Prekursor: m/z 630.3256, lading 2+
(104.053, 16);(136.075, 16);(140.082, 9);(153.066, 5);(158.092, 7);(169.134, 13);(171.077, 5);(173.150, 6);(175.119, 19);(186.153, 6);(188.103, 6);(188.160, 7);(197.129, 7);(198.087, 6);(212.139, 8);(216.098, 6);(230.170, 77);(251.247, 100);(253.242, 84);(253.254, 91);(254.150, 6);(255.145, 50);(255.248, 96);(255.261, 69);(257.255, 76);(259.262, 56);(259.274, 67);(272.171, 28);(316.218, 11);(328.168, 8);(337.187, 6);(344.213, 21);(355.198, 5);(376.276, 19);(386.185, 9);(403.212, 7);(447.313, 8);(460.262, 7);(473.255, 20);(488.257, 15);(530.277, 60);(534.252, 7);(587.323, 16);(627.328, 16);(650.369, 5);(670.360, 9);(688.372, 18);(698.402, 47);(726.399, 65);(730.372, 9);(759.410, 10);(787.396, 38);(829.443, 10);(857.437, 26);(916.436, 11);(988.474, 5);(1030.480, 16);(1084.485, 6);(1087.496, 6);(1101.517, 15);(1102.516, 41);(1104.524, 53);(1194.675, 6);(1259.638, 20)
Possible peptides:
1. [TMT6plex]-NEGPVMMPR - 99%
Modifications: a TMT 6/10/11-plex tag on the N-terminus
Formula: C50[13C]4H91N14[15N]O15S2
Error: +0.1 ppm
Backbone bonds with an ion: 8 of 8
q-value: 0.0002
Taxon: Mytilus galloprovincialis
Neutral mass: 1258.637 Da
Stretches of unproven order: none
What each peak is: 104.053 immonium M, 158.092 y1-17, 175.119 y1, 230.170 intact tag, 254.150 int. GPV, 255.145 y2-17, 272.171 y2, 316.218 a1, 328.168 int. PVM, 344.213 b1, 386.185 y3-17, 403.212 y3, 473.255 b2, 530.277 b3, 534.252 y4, 627.328 b4, 698.402 a5, 726.399 b5, 730.372 y6, 787.396 y7, 829.443 a6, 857.437 b6, 916.436 y8, 988.474 b7, 1259.638 precursor

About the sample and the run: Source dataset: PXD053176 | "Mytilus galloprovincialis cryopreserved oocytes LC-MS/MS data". The sample is from Mytilus galloprovincialis. The sample: material: oocytes; multiplexed conditions: seawater control, DMSO 1.5 M, ethylene glycol 1.5 M, each cryoprotectant with flash freezing or monitored slow freezing; fraction: 3. The protease used was trypsin. Analysis was carried out on LTQ Orbitrap Elite.